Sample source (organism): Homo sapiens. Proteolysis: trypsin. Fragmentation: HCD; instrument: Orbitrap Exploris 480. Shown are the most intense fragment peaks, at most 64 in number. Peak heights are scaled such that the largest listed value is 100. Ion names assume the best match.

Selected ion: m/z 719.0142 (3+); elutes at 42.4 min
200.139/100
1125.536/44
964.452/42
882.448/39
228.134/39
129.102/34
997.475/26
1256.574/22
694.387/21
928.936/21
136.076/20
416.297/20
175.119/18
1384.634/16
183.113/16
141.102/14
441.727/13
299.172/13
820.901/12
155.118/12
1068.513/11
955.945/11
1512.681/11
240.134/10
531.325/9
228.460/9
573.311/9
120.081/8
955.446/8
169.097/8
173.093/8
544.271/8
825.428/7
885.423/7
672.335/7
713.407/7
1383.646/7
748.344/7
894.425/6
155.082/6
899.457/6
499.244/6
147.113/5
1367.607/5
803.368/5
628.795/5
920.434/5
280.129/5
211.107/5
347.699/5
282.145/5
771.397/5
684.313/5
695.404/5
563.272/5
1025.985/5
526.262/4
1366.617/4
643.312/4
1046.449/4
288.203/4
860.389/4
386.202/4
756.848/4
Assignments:
- y1, 175.119
- y2, 288.203
- y3, 416.297
- y4, 531.325
- y5, 694.387
- y5(2+), 347.699
- y6, 825.428
- y7, 882.448
- y7(2+), 441.727
- y8, 997.475
- y8(2+), 499.244
- y9, 1068.513
- y10, 1125.536
- y10(2+), 563.272
- y11, 1256.574
- y11(2+), 628.795
- y12, 1384.634
- y13, 1512.681
- y13(2+), 756.848
- y14(2+), 820.901
- y15(2+), 885.423
- y16(2+), 928.936
- y17(2+), 964.452
- b2, 228.134
- b3, 299.172
- b4, 386.202
- b7, 771.397
- b8, 899.457
- y12-H2O, 1366.617
- y12-NH3, 1367.607
- y12-NH3(2+), 684.313
- y13-NH3(2+), 748.344
- y17-H2O(2+), 955.446
- y17-NH3(2+), 955.945
- b2-NH3, 211.107
- b3-NH3, 282.145
- a2, 200.139
- Imm-Y, 136.076
Assignment: NLASEKQQMGADGMYDKLR
Confidence: high
Molecular formula: C89H147N27O31S2
Monoisotopic mass: 2154.0198 Da
Mass error: +0.5 ppm
Matched intensity: 74%
Protein match: Paired box protein Pax-6 (PAX6, P26367)
Location: 129-147
Species: Homo sapiens
Neutral mass: 2154.021 Da